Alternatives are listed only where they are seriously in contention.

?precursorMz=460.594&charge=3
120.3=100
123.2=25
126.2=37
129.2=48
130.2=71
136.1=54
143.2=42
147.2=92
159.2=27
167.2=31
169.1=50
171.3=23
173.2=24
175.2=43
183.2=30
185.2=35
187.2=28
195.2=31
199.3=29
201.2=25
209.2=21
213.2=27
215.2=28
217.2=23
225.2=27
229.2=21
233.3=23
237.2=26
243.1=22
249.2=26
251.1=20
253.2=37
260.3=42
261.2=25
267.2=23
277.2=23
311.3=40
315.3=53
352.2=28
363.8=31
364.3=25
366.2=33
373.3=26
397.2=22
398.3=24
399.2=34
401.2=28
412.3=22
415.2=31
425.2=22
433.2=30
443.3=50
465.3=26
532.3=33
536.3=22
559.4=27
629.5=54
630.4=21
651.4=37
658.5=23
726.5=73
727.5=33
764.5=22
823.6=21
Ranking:
* EGAVLDHVWLIK (confidence 98%)
Modifications: none
Elemental formula: C65H102N16O17
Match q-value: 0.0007
From protein: Purple acid phosphatase (413429, A0A7M7TFG9)
Order not shown by the fragments: E1-G2, A3-D6
Peaks accounted for: 147.2 -> y1, 260.3 -> y2, 187.2 -> b2, 559.4 -> y4, 159.2 -> imm. W, 373.3 -> y3, 398.3 -> y6(2+), 658.5 -> y5, 243.1 -> y2-17

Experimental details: The specimen is from Apis mellifera. The study maps the cell surface proteome (surfaceome) of honey bee hemocytes to catalogue proteins that mediate immune cell interactions. Hemocytes were shaved with trypsin to release surface peptides, which were analysed by shotgun proteomics alongside transcriptomics. The sample: material: hemocytes; extract: cell-surface tryptic shaving peptides. Enzyme used for proteolysis: trypsin. Data were collected with HCD fragmentation on Orbitrap Exploris 240. Fragment masses are of low resolution, good to about 0.5 m/z.